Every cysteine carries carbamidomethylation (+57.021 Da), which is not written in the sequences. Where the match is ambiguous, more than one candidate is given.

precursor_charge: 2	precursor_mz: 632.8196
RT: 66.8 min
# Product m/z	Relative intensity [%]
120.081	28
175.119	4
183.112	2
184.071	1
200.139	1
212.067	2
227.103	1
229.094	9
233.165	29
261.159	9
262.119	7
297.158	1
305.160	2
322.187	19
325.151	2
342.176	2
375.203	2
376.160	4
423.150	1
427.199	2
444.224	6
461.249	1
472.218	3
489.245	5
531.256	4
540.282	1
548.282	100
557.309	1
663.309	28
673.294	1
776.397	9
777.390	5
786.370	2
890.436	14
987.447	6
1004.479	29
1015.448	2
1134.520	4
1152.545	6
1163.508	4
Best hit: IFNNIDPEFR - high
Error: -0.1 ppm | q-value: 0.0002 | Species: Drosophila melanogaster | Measured neutral mass: 1263.625 Da | Order not shown by the fragments: I1-F2, P7-E8
Annotated peaks: y4+ = 548.28, a2+ = 233.17, y8+ = 1004.48, y5+ = 663.31, Imm-F = 120.08, y2+ = 322.19, y7+ = 890.44, b2+ = 261.16, y6+ = 776.40, NN internal = 229.09, FN internal = 262.12, y8-NH3+ = 987.45, b4+ = 489.25, y1+ = 175.12, y4-NH3+ = 531.26, FNN internal = 376.16, y9-NH3+ = 1134.52, b4-NH3+ = 472.22, NNI internal = 342.18, b3+ = 375.20, y2-NH3+ = 305.16, a4+ = 461.25, PE internal = 227.10

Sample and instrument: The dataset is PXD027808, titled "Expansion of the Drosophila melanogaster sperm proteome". Sampled organism(s): Drosophila melanogaster. Sperm in LDS buffer with reducing agent, 1D SDS-PAGE, in-gel trypsin digestion; nano C18 EASY-spray column, 120 min acetonitrile gradient; Q Exactive, data-dependent Top 20 MS/MS. Sample conditions: strain: w1118; material: sperm from seminal vesicles; time: 7 days old; medium: cornmeal medium. Digestion protease: trypsin. The measurements were made on Q Exactive.